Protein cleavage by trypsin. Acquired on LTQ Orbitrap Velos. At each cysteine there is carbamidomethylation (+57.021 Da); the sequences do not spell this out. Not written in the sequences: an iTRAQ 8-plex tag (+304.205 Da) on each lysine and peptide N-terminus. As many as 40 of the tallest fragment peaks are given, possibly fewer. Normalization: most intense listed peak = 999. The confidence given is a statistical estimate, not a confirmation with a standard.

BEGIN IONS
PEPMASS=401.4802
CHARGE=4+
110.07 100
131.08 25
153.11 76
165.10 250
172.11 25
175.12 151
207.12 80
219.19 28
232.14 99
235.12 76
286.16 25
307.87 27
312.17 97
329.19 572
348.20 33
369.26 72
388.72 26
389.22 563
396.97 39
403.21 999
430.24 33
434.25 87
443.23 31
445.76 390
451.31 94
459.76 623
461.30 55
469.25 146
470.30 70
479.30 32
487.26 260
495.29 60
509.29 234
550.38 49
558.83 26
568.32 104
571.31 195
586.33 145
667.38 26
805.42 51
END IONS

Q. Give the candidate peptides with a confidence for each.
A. EHPHIVVGTPGR, 99%

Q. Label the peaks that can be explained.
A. imm H at 110.07, y3 2+ at 165.10, y1 at 175.12, int. HP-CO at 207.12, y2 at 232.14, int. HP at 235.12, b2 2+ at 286.16, y3-NH3 at 312.17, y3 at 329.19, int. PHI at 348.20, parent-H2O 4+ at 396.97, b4 2+ at 403.21, y4 at 430.24, b1 at 434.25, b5 2+ at 459.76, y5-H2O at 469.25, y5 at 487.26, b6 2+ at 509.29, b7 2+ at 558.83, y6-H2O at 568.32, b2 at 571.31, y6 at 586.33, y7-H2O at 667.38, b4 at 805.42

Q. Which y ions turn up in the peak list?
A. y1, y2, y3, y4, y5 and y6.

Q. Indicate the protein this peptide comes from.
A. RNA helicase (helicase_5, B7GEM2), residues 166 to 177.

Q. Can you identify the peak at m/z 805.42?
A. m/z 805.42 is labelled b4, which refers to the first 4 residues (EHPH), charge 1+.